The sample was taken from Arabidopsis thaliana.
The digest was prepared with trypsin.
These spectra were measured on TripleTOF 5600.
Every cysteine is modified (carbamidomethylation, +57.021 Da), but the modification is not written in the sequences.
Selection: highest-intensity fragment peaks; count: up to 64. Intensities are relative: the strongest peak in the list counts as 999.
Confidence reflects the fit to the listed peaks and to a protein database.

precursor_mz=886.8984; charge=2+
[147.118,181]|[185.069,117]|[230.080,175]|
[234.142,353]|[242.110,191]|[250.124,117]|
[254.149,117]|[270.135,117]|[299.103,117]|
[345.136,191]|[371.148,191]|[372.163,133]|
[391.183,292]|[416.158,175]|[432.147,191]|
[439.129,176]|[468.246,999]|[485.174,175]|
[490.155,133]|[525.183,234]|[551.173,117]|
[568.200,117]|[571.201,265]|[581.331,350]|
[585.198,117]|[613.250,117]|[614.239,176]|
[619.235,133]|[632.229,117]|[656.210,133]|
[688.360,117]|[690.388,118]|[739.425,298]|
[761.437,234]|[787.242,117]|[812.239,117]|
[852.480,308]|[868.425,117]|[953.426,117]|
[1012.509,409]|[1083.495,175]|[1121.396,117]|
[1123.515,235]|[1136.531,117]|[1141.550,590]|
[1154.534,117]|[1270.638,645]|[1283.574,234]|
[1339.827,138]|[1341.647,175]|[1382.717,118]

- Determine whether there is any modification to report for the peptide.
  No reportable modification.

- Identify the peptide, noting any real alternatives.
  {"DGGDSAEECLSAISFSK": 0.99}

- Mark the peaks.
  {"y2": 234.142, "y4": 468.246, "y5": 581.331, "y8": 852.480, "y9": 1012.509, "y10": 1141.550, "y12": 1341.647, "b3": 230.080, "b11": 1121.396, "int AEEC": 490.155}

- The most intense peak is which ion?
  That peak, m/z 468.246, is y4: the last 4 residues (SFSK), charge 1+.